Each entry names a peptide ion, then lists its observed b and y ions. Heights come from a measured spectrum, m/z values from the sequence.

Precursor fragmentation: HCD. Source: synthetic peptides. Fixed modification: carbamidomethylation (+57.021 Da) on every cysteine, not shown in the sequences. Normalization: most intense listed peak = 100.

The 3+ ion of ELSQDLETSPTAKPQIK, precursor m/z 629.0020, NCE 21
147.113 2 y1
243.134 23 b2
330.166 3 b3
441.774 19 y8^2
458.225 2 b4
485.290 17 y9^2
535.814 47 y10^2
573.251 4 b5
600.335 85 y11^2
613.403 1 y5
656.877 56 y12^2
686.336 1 b6
714.391 100 y13^2
778.420 27 y14^2
815.378 2 b7
821.936 97 y15^2
878.478 3 y16^2
882.541 3 y8

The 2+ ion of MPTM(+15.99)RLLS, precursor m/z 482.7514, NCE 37
106.050 18 y1
219.134 9 y2
229.101 7 b2
317.146 7 b5^2
330.148 8 b3
368.705 2 y6^2
373.688 5 b6^2
417.231 67 y7^2
488.319 18 y4
633.285 7 b5
635.354 36 y5
736.402 100 y6
833.455 64 y7

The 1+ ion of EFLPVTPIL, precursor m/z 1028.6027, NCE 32
245.186 15 y2
277.118 54 b2
342.239 100 y3
390.202 14 b3
443.286 51 y4
487.255 10 b4
586.324 5 b5
639.408 27 y6
687.371 5 b6
752.492 5 y7
784.424 1 b7

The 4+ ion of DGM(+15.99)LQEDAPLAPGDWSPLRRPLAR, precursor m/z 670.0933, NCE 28
173.056 3 b2
175.119 3 y1
320.091 91 b3
417.919 5 y10^3
433.175 18 b4
507.620 38 y13^3
531.299 12 y14^3
561.234 11 b5
601.344 81 y16^3
625.023 59 y17^3
626.375 20 y10^2
663.366 58 y18^3
690.276 6 b6
706.380 100 y19^3
749.066 85 y20^3
760.926 57 y13^2
786.761 70 y21^3
796.444 20 y14^2
852.986 6 y15^2
876.340 7 b8
901.513 31 y16^2
994.545 9 y18^2
1059.066 6 y19^2

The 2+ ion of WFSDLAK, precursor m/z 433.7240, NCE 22
147.113 12 y1
218.150 9 y2
331.234 14 y3
334.155 16 b2
340.684 1 y6^2
421.187 1 b3
446.261 7 y4
533.293 100 y5
536.214 1 b4
649.298 1 b5
680.361 85 y6

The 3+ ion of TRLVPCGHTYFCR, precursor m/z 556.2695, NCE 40
175.119 89 y1
186.124 10 b3^2
258.156 18 b2
335.150 12 y2
371.240 25 b3
442.198 7 y6^2
461.240 14 b8^2
470.309 100 b4
482.218 27 y3
511.764 12 b9^2
550.724 4 y8^2
593.295 5 b10^2
599.250 10 y9^2
645.281 61 y4
727.392 12 b6
746.329 76 y5
784.413 39 b7
883.388 6 y6
940.409 11 y7
1197.493 5 y9

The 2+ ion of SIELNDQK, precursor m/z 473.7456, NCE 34
147.113 85 y1
201.123 63 b2
275.171 100 y2
330.166 88 b3
390.198 27 y3
443.250 18 b4
504.241 39 y4
617.325 40 y5
746.368 95 y6

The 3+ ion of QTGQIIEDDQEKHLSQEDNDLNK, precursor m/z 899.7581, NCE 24
147.113 6 y1
230.114 25 b2
261.156 10 y2
287.135 14 b3
374.240 15 y3
415.194 13 b4
489.267 3 y4
528.278 15 b5
603.310 17 y5
641.362 4 b6
656.810 13 y11^2
718.337 3 y6
720.857 10 y12^2
785.379 4 y13^2
818.402 12 b14^2
847.379 4 y7
849.408 7 y14^2
885.431 7 b8
906.922 26 y15^2
964.435 30 y16^2
975.438 4 y8
1028.956 62 y17^2
1047.982 4 b18^2
1062.470 30 y9
1085.498 100 y18^2
1142.040 55 y19^2
1162.517 10 b20^2
1175.554 9 y10
1206.070 6 y20^2
1219.059 4 b21^2
1234.580 53 y21^2
1257.559 3 b11
1276.081 5 b22^2
1285.104 10 y22^2
1312.613 5 y11
1440.708 3 y12

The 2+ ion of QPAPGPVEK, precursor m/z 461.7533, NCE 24
147.113 11 y1
226.119 2 b2
265.153 1 y5^2
276.155 10 y2
297.156 3 b3
313.679 100 y6^2
349.198 31 y7^2
375.224 1 y3
397.724 4 y8^2
451.230 1 b5
472.277 7 y4
529.298 23 y5
626.351 74 y6
697.388 33 y7
776.394 2 b8
794.441 1 y8

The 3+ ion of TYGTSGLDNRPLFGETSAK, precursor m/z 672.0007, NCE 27
147.113 2 y1
218.150 1 y2
265.118 16 b2
305.182 1 y3
322.140 4 b3
406.230 2 y4
423.187 1 b4
510.219 1 b5
592.294 1 y6
610.325 9 y11^2
638.320 2 b12^2
667.839 4 y12^2
724.381 2 y13^2
739.362 1 y7
740.365 1 b14^2
752.891 12 y14^2
796.407 20 y15^2
846.931 9 y16^2
875.442 100 y17^2
949.499 1 y9
956.974 4 y18^2
1219.643 1 y11

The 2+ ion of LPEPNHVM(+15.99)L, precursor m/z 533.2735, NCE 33
132.102 9 y1
211.144 17 b2
279.137 20 y2
340.187 9 b3
344.674 6 b6^2
363.684 6 y6^2
378.206 5 y3
394.208 5 b7^2
467.726 12 b8^2
476.731 69 y8^2
515.265 13 y4
629.308 6 y5
688.341 10 b6
726.360 100 y6
787.410 5 b7
855.403 15 y7
952.456 18 y8